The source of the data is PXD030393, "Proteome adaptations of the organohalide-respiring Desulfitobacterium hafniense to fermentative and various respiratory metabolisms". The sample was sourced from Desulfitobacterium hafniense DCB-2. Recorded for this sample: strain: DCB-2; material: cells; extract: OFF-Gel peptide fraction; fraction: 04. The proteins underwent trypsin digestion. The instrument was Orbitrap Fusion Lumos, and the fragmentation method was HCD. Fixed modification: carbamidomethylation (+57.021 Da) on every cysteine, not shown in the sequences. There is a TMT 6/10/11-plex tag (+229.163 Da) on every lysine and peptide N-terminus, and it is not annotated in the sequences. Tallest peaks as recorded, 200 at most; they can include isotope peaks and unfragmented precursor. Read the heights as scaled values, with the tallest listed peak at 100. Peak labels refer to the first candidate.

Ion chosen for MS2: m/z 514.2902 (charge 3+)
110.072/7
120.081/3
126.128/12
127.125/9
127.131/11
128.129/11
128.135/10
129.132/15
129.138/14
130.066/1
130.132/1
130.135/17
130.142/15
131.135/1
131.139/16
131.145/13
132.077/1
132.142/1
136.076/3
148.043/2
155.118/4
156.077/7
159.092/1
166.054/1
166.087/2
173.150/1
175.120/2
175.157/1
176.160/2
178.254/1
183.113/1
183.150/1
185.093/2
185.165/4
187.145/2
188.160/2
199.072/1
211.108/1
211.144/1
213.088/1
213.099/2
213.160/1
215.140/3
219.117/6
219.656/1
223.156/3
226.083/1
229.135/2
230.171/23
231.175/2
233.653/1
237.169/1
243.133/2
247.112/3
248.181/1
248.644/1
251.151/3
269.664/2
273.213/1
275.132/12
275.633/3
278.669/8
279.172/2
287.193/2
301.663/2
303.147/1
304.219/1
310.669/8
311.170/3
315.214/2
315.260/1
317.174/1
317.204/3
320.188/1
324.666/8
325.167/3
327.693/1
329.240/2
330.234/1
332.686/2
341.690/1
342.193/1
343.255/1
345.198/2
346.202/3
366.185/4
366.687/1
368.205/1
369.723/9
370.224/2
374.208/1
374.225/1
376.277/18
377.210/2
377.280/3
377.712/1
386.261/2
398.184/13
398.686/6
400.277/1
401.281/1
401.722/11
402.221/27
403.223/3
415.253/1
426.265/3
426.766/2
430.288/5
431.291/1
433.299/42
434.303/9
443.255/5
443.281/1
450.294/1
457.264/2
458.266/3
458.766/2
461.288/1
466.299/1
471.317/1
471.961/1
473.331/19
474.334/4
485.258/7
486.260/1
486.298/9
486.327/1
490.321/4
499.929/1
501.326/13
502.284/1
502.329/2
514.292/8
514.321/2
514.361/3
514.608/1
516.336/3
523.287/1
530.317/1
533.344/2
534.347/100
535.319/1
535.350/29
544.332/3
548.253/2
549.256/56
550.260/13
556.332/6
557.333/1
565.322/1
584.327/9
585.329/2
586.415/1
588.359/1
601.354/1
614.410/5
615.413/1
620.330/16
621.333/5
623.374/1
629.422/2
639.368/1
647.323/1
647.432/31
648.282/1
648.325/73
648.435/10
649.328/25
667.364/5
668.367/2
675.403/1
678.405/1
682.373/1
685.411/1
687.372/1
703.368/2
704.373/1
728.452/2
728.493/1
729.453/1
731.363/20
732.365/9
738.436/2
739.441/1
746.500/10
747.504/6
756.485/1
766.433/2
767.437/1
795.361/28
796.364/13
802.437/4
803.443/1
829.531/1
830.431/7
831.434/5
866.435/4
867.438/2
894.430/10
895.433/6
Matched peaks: 126.13: reporter ion | 127.13: reporter ion | 127.13: reporter ion | 128.13: reporter ion | 128.14: reporter ion | 129.13: reporter ion | 129.14: reporter ion | 130.13: reporter ion | 130.14: reporter ion | 130.14: reporter ion | 131.14: reporter ion | 131.14: reporter ion | 131.15: reporter ion | 132.14: reporter ion iso1 | 185.17: int(VI-CO) | 187.15: int(IT-CO) | 213.16: int(VI) | 215.14: int(IT) | 219.12: int(M[Oxidation]V-CO) | 230.17: whole tag | 231.18: whole tag iso1 | 247.11: int(M[Oxidation]V) | 287.19: b1 | 315.21: y4-H2O 2+ | 374.23: a2 | 376.28: y1 | 377.28: y1 iso1 | 402.22: b2 | 403.22: b2 iso1 | 433.30: y2 | 434.30: y2 iso1 | 485.26: b3-CH4SO | 486.26: b3-CH4SO iso1 | 514.29: p 3+ | 516.34: y3-H2O | 534.35: y3 | 535.35: y3 iso1 | 549.26: b3 | 550.26: b3 iso1 | 584.33: b4-CH4SO | 585.33: b4-CH4SO iso1 | 620.33: a4 | 621.33: a4 iso1 | 629.42: y4-H2O | 647.43: y4 | 648.33: b4 | 648.44: y4 iso1 | 649.33: b4 iso1 | 728.49: y5-H2O | 731.36: b5-CH4SO | 732.37: b5-CH4SO iso1 | 746.50: y5 | 747.50: y5 iso1 | 795.36: b5 | 796.36: b5 iso1 | 830.43: b6-CH4SO | 831.43: b6-CH4SO iso1 | 866.44: a6 | 867.44: a6 iso1 | 894.43: b6 | 895.43: b6 iso1
Peptide call: GDM[Oxidation]VM[Oxidation]VITGK (99%)
Formula: C60[13C]8H119N13[15N]2O20S2
Calculated mass: 1539.8406 Da
Precursor mass error: +5.3 ppm
Species: Desulfitobacterium hafniense
Precursor neutral mass: 1539.849 Da
Likely co-fragmented peptide: SIAINQPDPK, 3+, precursor 514.31. Ions: 430.29: b2 | 473.33: y2 | 501.33: b3 | 588.36: y3 | 614.41: b4 | 685.41: y4 | 728.45: b5